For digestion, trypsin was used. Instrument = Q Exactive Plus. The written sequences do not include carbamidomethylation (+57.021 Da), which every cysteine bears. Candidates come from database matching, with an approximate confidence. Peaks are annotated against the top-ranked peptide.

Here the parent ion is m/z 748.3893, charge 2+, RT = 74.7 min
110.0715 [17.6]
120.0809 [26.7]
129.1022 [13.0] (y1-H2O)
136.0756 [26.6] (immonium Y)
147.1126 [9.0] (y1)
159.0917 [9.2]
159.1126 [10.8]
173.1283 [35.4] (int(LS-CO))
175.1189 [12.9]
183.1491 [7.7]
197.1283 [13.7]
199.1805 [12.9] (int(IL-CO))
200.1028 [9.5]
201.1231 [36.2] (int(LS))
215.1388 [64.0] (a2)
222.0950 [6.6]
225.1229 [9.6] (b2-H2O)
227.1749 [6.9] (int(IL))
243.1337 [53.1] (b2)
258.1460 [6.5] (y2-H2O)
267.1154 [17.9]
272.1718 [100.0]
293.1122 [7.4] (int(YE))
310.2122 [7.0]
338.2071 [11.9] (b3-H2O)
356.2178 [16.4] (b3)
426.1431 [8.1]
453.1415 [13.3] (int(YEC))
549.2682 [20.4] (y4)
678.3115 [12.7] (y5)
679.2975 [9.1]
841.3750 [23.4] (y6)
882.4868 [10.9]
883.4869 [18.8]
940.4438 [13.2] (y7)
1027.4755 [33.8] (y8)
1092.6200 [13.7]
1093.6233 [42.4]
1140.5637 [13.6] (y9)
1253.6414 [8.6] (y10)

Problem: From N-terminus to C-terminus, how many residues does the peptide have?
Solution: It contains 12 residues.

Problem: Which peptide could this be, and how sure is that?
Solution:
  EILLSVYECIEK (0.99)

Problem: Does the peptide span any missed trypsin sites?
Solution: Zero missed sites.

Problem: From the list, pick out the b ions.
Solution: b2 and b3.

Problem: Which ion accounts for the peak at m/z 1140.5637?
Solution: The annotation at m/z 1140.5637 is y9, which stands for the last 9 residues (LSVYECIEK), charge 1+.

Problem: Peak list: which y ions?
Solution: y1, y4, y5, y6, y7, y8, y9 and y10.